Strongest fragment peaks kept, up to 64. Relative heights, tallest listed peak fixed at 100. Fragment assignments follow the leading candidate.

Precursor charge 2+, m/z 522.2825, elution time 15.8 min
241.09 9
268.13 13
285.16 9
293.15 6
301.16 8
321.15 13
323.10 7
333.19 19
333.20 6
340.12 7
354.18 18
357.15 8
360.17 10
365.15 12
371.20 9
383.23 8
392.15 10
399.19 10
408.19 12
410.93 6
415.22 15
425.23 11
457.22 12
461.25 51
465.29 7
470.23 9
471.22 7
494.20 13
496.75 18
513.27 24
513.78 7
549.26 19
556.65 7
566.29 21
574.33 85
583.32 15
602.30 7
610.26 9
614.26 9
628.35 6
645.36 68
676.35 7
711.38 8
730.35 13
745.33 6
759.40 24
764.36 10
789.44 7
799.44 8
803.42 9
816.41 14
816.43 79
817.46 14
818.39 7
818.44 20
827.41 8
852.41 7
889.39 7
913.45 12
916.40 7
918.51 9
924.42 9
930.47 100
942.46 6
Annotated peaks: y3+ +SAR = 333.19 | y4+ +Q = 461.25 | y5+ +L = 574.33 | y6+ +A = 645.36 | y8+ +GN = 816.43 | y9+ +N = 930.47 | b4+ = 399.19 | b5+ +A = 470.23 | b6+ +L = 583.32 | b7+ +Q = 711.38 | y7-H2O++ = 371.20 | y9-NH3+ = 913.45 | b3-NH3+ = 268.13 | b6-NH3+ = 566.29 | b9-NH3+ = 852.41 | prec-H2O++ = 513.27
Potential peptides:
1. INGNALQSAR - almost certain, 99%
Calculated mass: 1042.5520 Da
Mass error: -1.4 ppm
Cleavages seen: 6 of 9
From protein: Acriflavin resistance protein (Fjoh_4285, A5FBY4)
Species: Flavobacterium johnsoniae
Order taken from the database: G3-N4, S8-R10

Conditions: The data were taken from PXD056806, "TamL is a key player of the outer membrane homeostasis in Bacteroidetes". Sample: Flavobacterium johnsoniae. The sample: medium: CYE medium. Digest: trypsin. Recorded on timsTOF Pro.